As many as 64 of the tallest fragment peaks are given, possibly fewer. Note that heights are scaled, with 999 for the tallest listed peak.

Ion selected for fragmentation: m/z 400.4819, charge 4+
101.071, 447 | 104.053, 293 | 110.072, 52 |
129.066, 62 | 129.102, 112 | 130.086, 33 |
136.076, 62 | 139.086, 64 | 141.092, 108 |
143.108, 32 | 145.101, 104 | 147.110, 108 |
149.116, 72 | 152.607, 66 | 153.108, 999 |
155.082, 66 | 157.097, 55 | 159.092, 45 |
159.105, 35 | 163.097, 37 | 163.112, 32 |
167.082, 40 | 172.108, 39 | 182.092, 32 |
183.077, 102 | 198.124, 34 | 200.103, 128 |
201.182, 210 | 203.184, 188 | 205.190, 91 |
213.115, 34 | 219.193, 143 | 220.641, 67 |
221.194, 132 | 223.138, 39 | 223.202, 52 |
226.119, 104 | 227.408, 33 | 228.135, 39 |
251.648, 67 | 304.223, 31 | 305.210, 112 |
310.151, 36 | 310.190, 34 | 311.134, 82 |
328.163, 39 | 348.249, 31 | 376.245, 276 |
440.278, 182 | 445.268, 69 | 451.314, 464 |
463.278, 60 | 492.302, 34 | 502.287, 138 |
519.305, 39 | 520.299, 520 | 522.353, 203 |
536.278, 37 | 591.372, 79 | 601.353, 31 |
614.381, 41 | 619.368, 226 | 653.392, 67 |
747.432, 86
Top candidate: (itraq8)-ASGVQAQMAK(itraq8) (0.99)
Modifications: an iTRAQ 8-plex tag on the N-terminus and an iTRAQ 8-plex tag on K10 | Error: -5.4 ppm | Share of listed intensity explained: 42% | Observed mass: 1597.898 Da
What each peak is: 451.314 is y(1); 522.353 is y(2); 653.392 is y(3); 376.245 is b(1); 463.278 is b(2); 520.299 is b(3); 619.368 is b(4); 747.432 is b(5); 445.268 is b(2)-18; 502.287 is b(3)-18; 601.353 is b(4)-18; 348.249 is a(1); 492.302 is a(3); 591.372 is a(4); 101.071 is Imm-Q; 104.053 is Imm-M; 305.210 is intact tag

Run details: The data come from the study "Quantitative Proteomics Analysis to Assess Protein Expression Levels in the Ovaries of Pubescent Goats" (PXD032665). Sample source (organism): Capra hircus. Digested with trypsin. Measurements were performed with Q Exactive HF as the instrument.